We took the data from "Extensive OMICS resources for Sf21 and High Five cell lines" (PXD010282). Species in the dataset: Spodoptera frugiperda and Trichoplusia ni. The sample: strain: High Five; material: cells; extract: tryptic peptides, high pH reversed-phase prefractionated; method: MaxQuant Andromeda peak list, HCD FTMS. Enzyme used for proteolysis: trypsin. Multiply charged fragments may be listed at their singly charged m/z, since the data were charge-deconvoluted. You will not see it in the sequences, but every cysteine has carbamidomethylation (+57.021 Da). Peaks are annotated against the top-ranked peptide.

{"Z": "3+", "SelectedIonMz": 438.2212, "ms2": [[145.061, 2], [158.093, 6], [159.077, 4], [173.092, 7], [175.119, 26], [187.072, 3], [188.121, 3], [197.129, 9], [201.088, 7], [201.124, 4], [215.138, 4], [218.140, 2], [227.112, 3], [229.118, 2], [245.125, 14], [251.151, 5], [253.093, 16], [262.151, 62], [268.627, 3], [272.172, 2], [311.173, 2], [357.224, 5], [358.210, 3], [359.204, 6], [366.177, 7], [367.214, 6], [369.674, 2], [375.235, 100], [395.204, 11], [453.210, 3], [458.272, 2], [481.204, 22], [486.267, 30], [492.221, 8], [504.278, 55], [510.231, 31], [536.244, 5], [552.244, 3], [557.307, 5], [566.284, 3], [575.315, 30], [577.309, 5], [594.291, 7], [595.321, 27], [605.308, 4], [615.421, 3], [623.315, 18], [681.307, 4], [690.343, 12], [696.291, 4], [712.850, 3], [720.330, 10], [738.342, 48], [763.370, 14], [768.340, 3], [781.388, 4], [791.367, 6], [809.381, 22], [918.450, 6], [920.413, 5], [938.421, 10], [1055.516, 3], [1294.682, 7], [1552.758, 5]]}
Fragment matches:
- 175.12: y1
- 262.15: y2
- 375.24: y3
- 188.12: y3²⁺
- 504.28: y4
- 575.32: y5
- 690.34: y6
- 918.45: y8
- 1055.52: y9
- 145.06: b2
- 395.20: b4
- 510.23: b5
- 623.32: b6
- 738.34: b7
- 369.67: b7²⁺
- 809.38: b8
- 938.42: b9
- 158.09: y1-NH3
- 245.13: y2-NH3
- 357.22: y3-H2O
- 358.21: y3-NH3
- 486.27: y4-H2O
- 557.31: y5-H2O
- 492.22: b5-H2O
- 605.31: b6-H2O
- 720.33: b7-H2O
- 791.37: b8-H2O
- 920.41: b9-H2O
- 595.32: a6
- 781.39: a8
- 159.08: DA-CO internal
- 173.09: AE-CO internal
- 187.07: DA internal
- 201.09: AE internal
- 201.12: SI internal
- 229.12: DL internal
- 251.15: IH internal
- 253.09: HD internal
- 366.18: IHD internal
- 453.21: SIHD internal
- 481.20: HDLD internal
Shortlist:
1. GSIHDLDAEISR (confidence 99%)
Molecular formula: C54H89N17O21
Calculated mass: 1311.6419 Da
Precursor mass error: -0.1 ppm
Bond coverage: 10 of 11
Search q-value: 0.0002
Protein match: Uncharacterized protein LOC113492469 (LOC113492469, A0A7E5VBQ7)
Position in protein: 99-110
Taxon: Trichoplusia ni
Neutral mass: 1311.642 Da
Residues the ladder does not order: G1-S2